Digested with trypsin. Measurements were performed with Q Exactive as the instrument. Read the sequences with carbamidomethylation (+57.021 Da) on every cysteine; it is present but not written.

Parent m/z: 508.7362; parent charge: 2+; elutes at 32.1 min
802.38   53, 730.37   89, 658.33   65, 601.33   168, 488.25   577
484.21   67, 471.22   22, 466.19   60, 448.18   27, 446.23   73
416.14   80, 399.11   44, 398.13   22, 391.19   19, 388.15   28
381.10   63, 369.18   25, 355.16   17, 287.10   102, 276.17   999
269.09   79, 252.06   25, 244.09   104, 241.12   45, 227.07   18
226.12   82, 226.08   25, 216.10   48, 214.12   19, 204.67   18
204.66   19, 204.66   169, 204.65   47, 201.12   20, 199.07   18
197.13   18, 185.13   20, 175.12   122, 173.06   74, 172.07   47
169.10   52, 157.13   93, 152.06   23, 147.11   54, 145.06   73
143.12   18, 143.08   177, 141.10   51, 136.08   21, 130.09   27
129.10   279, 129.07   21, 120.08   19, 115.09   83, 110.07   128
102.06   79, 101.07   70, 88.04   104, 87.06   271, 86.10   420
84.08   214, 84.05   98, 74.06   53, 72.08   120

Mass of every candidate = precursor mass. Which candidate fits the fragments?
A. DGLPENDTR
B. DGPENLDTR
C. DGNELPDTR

DGNELPDTR, listed as C.

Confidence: 99%
Fragment matches: 276.17 -> y2, 488.25 -> y4, 86.10 -> imm. L/I, 87.06 -> imm. N, 601.33 -> y5, 175.12 -> y1, 88.04 -> a1, 244.09 -> NE internal, 287.10 -> b3, 84.05 -> imm. E-H2O, 730.37 -> y6, 416.14 -> b4, 102.06 -> imm. E, 269.09 -> b3-H2O, 173.06 -> b2, 145.06 -> a2, 74.06 -> imm. T, 216.10 -> NE-CO internal, 172.07 -> GN internal, 399.11 -> b4-NH3, 388.15 -> a4, 226.08 -> NE-H2O internal, 471.22 -> y4-NH3, 398.13 -> b4-H2O, 391.19 -> y3